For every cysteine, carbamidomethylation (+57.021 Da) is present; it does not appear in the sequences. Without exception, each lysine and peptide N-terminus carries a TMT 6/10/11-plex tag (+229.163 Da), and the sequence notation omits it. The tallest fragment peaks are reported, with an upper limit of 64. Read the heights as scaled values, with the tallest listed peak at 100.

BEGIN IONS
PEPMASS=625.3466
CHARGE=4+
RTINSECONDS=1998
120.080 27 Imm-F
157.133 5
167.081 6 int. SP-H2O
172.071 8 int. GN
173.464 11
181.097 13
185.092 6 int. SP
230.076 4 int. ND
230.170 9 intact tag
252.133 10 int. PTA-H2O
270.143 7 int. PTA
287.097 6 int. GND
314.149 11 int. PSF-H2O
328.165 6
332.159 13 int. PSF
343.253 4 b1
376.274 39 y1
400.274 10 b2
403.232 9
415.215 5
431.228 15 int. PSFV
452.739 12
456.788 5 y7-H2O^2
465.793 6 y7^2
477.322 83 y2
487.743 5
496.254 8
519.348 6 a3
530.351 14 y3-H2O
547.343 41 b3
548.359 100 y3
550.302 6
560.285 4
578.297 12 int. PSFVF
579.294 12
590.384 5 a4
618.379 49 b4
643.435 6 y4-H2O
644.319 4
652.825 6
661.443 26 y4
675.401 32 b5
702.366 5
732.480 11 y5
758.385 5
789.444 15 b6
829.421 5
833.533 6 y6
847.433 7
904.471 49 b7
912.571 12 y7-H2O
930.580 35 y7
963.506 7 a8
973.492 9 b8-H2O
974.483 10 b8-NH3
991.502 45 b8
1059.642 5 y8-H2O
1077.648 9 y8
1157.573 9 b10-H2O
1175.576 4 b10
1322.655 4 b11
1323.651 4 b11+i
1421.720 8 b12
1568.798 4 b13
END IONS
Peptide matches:
1. LGFAGNDSPSFVFPTAIATK - 99%
Modifications: only the fixed ones
Monoisotopic mass: 2497.3623 Da
Precursor error: -2.0 ppm
Bond coverage: 18 of 19
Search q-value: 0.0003
Source protein: Actin-related protein 3 (CTHT_0004610, G0RXX3)
Taxon: Chaetomium thermophilum
Precursor neutral mass: 2497.357 Da
Order not shown by the fragments: P9-S10

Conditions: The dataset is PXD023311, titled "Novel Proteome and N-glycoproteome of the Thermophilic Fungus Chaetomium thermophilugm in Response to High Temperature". The sample under study is from Thermochaetoides thermophila. Sample conditions: strain: CGMCC 3.17990; material: mycelium; medium: CCM medium; time: 3 days growth; temperature: 30, 50 and 55 °C mixed in one TMT set; fraction: 6. Digestion enzyme: trypsin. Instrument = Q Exactive Plus; fragmentation = HCD.